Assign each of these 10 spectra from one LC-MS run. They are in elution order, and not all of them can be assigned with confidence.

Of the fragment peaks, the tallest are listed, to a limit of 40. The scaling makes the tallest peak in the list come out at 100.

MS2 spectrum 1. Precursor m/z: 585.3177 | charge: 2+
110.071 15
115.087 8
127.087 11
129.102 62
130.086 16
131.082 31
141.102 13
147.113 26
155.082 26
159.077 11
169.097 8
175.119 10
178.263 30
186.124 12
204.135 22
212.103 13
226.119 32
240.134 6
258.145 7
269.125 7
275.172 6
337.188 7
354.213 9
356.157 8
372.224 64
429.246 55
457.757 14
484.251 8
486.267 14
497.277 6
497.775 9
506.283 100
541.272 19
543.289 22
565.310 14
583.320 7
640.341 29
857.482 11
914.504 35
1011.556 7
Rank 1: SAPGGGSK[Carbamidomethyl]VPQK [moderate]
Peak assignments:
y1: 147.113
y2: 275.172
y3: 372.224
y8: 857.482
y8++: 429.246
y9: 914.504
y9++: 457.757
y10: 1011.556
y10++: 506.283
b2: 159.077
y1-H2O: 129.102
y1-NH3: 130.086
y2-NH3: 258.145
y3-H2O: 354.213
y10-H2O++: 497.277
y10-NH3++: 497.775
a2: 131.082
int PG-CO: 127.087
int AP-CO: 141.102
int PG: 155.082
int AP: 169.097
int PGG: 212.103
int PQ: 226.119
int PGGG: 269.125
int PGGGS: 356.157
int PGGGSK[Carbamidomethyl]: 541.272

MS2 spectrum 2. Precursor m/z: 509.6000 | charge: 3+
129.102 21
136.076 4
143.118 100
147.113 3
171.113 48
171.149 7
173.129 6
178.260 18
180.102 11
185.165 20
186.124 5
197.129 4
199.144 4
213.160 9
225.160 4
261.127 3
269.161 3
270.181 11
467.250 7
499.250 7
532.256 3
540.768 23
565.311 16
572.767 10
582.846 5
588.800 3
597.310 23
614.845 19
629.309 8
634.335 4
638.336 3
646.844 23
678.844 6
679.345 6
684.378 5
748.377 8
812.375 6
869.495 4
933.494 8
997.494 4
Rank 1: AVVLM[Oxidation]GKNTM[Dioxidation]MRK [weak]; or AVVLM[Oxidation]GKNTMM[Dioxidation]RK [weak]
These differ only in where the modification sits.
Peak assignments, assuming the first:
y1: 147.113
y6: 812.375
y8: 997.494
y8++: 499.250
y9++: 572.767
y10++: 629.309
y11++: 678.844
b2: 171.113
b3: 270.181
y1-H2O: 129.102
y9-CH4SO++: 540.768
y10-CH4SO++: 597.310
y11-CH4SO++: 646.844
a2: 143.118
int VV-CO: 171.149
int VL-CO: 185.165
int GK: 186.124
int VV: 199.144
int VL: 213.160
int LM[Oxidation]: 261.127
y11++ iso1: 679.345

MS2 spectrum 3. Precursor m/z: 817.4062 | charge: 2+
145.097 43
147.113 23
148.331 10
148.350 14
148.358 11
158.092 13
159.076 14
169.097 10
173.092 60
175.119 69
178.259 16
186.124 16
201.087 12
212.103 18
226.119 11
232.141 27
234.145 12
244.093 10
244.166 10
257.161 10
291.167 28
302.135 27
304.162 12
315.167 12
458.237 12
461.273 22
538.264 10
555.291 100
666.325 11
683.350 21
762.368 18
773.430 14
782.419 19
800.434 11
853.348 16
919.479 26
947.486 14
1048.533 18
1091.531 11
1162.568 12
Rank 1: TAEAGGVTGKGQ[Deamidated]DGIGSK [strong]
Peak assignments:
y1: 147.113
y2: 234.145
y3: 291.167
y5: 461.273
y8: 762.368
y10: 947.486
y11: 1048.533
b2: 173.092
b3: 302.135
a2: 145.097
int KGQ[Deamidated]: 315.167

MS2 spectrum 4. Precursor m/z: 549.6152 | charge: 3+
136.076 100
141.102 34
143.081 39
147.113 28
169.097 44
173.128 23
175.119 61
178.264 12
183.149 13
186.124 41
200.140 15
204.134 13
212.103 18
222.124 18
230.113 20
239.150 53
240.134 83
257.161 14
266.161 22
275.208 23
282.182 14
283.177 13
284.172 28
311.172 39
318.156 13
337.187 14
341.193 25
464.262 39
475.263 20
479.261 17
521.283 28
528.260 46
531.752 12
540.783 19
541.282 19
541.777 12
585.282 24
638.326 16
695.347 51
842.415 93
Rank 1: AASLK[Carbamidomethyl]SNYNLPM[Oxidation]HK [very weak]; or AASLKSNYNLPM[Oxidation]HK[Carbamidomethyl] [very weak]
These differ only in where the modification sits.
Peak assignments, assuming the first:
y1: 147.113
y2: 284.172
y4: 528.260
b2: 143.081
b3: 230.113
y2-H2O: 266.161
y4-CH4SO: 464.262
b3-H2O: 212.103
imm Y: 136.076

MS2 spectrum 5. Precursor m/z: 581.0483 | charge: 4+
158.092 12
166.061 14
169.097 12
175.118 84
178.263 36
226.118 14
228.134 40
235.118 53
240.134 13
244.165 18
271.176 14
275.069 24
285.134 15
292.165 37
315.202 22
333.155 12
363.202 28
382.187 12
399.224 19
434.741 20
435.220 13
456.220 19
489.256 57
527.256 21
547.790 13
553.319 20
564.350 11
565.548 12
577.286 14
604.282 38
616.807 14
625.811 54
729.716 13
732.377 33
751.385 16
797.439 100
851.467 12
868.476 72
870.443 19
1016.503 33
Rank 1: APSRN[Deamidated]GM[Oxidation]VLKPHFHKDWQR [strong]
Peak assignments:
y1: 175.118
y3: 489.256
y4: 604.282
y5: 732.377
y6++: 435.220
y7: 1016.503
y8++: 577.286
y9++: 625.811
b2: 169.097
b5: 527.256
y1-NH3: 158.092
y9-H2O++: 616.807
a3: 228.134
int PHF: 382.187
int PSRN[Deamidated]: 456.220

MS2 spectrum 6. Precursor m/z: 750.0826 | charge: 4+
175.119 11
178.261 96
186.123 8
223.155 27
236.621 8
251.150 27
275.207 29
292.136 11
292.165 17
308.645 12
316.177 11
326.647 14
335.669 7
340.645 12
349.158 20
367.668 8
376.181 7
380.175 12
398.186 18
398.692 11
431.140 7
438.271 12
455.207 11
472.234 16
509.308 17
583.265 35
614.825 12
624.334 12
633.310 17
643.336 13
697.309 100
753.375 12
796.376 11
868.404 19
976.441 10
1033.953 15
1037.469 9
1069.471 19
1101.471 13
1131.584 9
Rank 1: HIM[Oxidation]GQNVADYMRYLM[Dioxidation]EEDEDAYKK [weak]; or HIM[Oxidation]GQNVADYM[Dioxidation]RYLMEEDEDAYKK [very weak]
These differ only in where the modification sits.
Peak assignments, assuming the first:
y2: 275.207
y3: 438.271
y4: 509.308
y5: 624.334
y6: 753.375
y7: 868.404
y17++: 1101.471
b2: 251.150
b3: 398.186
b4: 455.207
b5: 583.265
b5++: 292.136
b6: 697.309
b6++: 349.158
b7: 796.376
b7++: 398.692
b3-H2O: 380.175
b6-CH4SO: 633.310
b6-NH3++: 340.645
a2: 223.155
int YK: 292.165
int DEDA: 431.140

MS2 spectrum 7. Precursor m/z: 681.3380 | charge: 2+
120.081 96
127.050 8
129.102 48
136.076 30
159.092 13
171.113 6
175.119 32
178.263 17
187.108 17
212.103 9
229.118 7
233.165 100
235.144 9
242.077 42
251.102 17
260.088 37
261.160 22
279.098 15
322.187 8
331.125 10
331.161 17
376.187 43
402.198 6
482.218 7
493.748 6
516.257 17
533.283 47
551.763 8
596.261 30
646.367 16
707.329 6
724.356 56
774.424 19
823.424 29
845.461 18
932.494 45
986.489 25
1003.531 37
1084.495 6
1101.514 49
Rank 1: FIN[Deamidated]YVKNC[Carbamidomethyl]FR [very strong]
Peak assignments:
y1: 175.119
y2: 322.187
y3: 482.218
y4: 596.261
y5: 724.356
y6: 823.424
y7: 986.489
y7++: 493.748
y8: 1101.514
b2: 261.160
b3: 376.187
y5-NH3: 707.329
y8-NH3: 1084.495
a2: 233.165
int IN[Deamidated]: 229.118
int N[Deamidated]Y-CO: 251.102
int N[Deamidated]Y: 279.098
imm F: 120.081
imm Y: 136.076

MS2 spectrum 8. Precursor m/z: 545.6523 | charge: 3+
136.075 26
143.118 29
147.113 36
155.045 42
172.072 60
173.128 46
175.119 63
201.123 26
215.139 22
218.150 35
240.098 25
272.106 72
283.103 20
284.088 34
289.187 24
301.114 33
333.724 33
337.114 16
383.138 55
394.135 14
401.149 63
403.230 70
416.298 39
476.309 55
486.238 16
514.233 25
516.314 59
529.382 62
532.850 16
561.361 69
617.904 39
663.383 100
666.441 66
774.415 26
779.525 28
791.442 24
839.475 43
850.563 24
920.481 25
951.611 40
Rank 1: C[Pyro-carbamidomethyl]KELGITALHIKLR [moderate]
Peak assignments:
y1: 175.119
y3: 416.298
y4: 529.382
y5: 666.441
y5++: 333.724
y6: 779.525
y7: 850.563
y8: 951.611
y8++: 476.309
y9++: 532.850
y10++: 561.361
y11++: 617.904
b2: 272.106
b3: 401.149
b4: 514.233
b3-H2O: 383.138
a4: 486.238
int IT: 215.139

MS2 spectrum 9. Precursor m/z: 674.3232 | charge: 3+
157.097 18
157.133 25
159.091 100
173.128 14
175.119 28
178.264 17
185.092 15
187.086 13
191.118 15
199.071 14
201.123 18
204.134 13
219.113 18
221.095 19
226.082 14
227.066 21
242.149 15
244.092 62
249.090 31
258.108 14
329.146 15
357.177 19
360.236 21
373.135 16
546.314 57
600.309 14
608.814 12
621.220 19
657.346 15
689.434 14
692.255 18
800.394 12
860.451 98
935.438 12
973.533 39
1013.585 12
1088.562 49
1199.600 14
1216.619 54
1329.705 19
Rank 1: no peptide assigned

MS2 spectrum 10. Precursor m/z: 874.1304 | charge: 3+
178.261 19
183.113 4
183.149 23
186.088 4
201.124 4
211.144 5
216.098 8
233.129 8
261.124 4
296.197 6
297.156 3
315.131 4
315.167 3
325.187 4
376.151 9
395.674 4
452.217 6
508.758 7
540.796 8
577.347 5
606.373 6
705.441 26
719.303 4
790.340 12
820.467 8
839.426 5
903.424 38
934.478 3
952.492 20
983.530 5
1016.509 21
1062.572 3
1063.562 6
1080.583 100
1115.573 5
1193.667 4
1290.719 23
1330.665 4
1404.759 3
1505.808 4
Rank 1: unassigned

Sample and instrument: Material from Homo sapiens was analysed. The sample: strain: HEK293T expressing RUNX1-Clu-Myc; genotype: overexpression of RUNX1-Clu-Myc; treatment: MG132 then Lanatoside C; dose: MG132 5 µM; time: MG132 1 h, then Lanatoside C 6 h. Proteolysis was carried out with trypsin. Instrument: Orbitrap Fusion Lumos (fragmentation by HCD).